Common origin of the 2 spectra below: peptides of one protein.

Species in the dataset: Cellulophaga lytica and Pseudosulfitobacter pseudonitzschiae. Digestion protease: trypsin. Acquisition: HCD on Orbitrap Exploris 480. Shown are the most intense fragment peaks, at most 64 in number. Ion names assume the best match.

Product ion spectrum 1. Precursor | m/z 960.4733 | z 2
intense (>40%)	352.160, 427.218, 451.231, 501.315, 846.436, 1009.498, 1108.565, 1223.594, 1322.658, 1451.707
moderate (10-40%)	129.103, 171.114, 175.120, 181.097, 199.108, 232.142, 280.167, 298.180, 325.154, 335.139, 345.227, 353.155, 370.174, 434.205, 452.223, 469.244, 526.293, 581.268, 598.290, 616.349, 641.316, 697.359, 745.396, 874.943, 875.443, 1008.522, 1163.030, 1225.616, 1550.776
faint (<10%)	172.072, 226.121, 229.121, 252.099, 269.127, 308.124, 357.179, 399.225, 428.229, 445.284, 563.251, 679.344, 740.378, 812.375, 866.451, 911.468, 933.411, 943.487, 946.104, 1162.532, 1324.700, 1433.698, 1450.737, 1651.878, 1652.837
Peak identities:
y1 +R: 175.12
y2 +G: 232.14
y3 +L: 345.23
y5 +GV: 501.32
y6 +N(+0.98): 616.35
y7 +E: 745.40
y8 +T: 846.44
y9 +Y: 1009.50
y10 +V: 1108.57
y11 +D: 1223.59
y12 +V: 1322.66
y13 +E: 1451.71
y14 +V: 1550.78
y16++ +PT: 874.94
b2 +GN: 172.07
b3 +P: 269.13
b4 +T: 370.17
b5 +V: 469.24
b6 +E: 598.29
b7 +V: 697.36
b8 +D: 812.38
y13-H2O: 1433.70
b3-NH3: 252.10
b4-H2O: 352.16
b5-H2O: 451.23
b5-NH3: 452.22
b6-NH3: 581.27
b7-H2O: 679.34
internal LG: 171.11
internal PT-H2O: 181.10
internal PT: 199.11
internal VE: 229.12
internal PTV-H2O: 280.17
internal PTV: 298.18
internal PTVE: 427.22
internal PTVEV: 526.29
internal PTVEVD: 641.32
y16++ M+1: 875.44
Candidate: GNPTVEVDVYTEN(+0.98)GVLGR
Probability: 0.99

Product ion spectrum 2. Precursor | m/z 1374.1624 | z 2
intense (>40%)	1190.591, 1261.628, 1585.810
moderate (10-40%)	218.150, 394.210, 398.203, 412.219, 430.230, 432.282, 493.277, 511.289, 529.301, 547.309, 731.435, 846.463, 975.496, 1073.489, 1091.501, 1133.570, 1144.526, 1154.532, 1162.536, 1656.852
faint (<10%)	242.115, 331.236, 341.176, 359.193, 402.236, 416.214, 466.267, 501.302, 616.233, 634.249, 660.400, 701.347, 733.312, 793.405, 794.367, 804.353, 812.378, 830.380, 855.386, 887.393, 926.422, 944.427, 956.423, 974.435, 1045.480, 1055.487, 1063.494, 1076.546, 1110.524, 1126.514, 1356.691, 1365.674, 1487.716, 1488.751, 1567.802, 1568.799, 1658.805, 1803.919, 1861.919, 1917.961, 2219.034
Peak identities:
y2 +AK: 218.15
y3 +I: 331.24
y4 +T: 432.28
y5 +D: 547.31
y6 +L: 660.40
y7 +A: 731.44
y8 +D: 846.46
y9 +E: 975.50
y10 +T: 1076.55
y11 +G: 1133.57
y12 +G: 1190.59
y13 +A: 1261.63
y15 +NL: 1488.75
y16 +P: 1585.81
y16++: 793.41
y17 +A: 1656.85
y18 +F: 1803.92
y20 +GG: 1917.96
y23 +GDE: 2219.03
b4: 359.19
b5 +A: 430.23
b6 +V: 529.30
b8 +GD: 701.35
b9 +E: 830.38
b11 +GG: 944.43
b12 +F: 1091.50
b13 +A: 1162.54
y14-H2O: 1356.69
y16-H2O: 1567.80
y16-NH3: 1568.80
b4-H2O: 341.18
b5-H2O: 412.22
b6-H2O: 511.29
b9-H2O: 812.38
b11-H2O: 926.42
b12-H2O: 1073.49
b13-H2O: 1144.53
a5: 402.24
a6: 501.30
p-NH3++: 1365.67
Candidate: GLSTAVGDEGGFAPNLAGGTEDALDTIAK
Probability: 0.90

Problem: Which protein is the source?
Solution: Enolase (eno, F0RF21, Cellulophaga lytica).

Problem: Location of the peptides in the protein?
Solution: GNPTVEVDVYTENGVLGR (17-34), GLSTAVGDEGGFAPNLAGGTEDALDTIAK (196-224).

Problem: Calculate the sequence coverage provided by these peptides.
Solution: In residues: 47 of 430, or 11%.